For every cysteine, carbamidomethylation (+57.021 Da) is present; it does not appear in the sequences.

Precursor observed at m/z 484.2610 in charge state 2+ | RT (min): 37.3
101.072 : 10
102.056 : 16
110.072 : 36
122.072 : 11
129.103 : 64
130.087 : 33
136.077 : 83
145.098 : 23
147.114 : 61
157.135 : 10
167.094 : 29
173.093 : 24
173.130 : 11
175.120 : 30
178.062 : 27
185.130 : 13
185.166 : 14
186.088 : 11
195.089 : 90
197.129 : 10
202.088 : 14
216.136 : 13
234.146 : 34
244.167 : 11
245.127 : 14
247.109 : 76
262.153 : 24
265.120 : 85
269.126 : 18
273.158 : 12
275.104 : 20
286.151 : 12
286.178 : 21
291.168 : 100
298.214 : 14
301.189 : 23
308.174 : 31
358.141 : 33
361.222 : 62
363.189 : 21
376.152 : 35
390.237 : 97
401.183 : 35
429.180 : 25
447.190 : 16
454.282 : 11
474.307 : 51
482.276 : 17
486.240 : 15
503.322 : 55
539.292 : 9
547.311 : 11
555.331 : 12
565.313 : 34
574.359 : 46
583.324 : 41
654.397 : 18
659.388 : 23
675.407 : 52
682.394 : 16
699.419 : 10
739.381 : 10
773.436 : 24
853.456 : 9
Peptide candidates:
  EYTAIVGSK - 0.99
Elemental formula: C43H70N10O15; Calculated monoisotopic mass: 966.5022 Da; Explained intensity: 44%; Bonds covered: 7 of 8; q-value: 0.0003; Source protein: Aspartate transaminase (AAT1, A0A1D8PHC9); Organism: Candida albicans; Measured neutral mass: 966.507 Da
Fragment matches: a1+ at 102.06, y1-H2O+ at 129.10, y1-NH3+ at 130.09, imm(Y) at 136.08, y1+ at 147.11, y2-H2O+ at 216.14, y2+ at 234.15, a2+ at 265.12, y3-H2O+ at 273.16, b2-H2O+ at 275.10, int TAI at 286.18, y3+ at 291.17, b3-H2O+ at 376.15, y4+ at 390.24, b4-H2O+ at 447.19, y5+ at 503.32, y6+ at 574.36, y7+ at 675.41

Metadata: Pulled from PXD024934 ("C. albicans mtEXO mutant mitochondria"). Sampled organism(s): Candida albicans. Sample details: material: isolated mitochondria; extract: FASP trypsin digest. Protease used: trypsin. Fragmentation: HCD; instrument: LTQ Orbitrap Elite.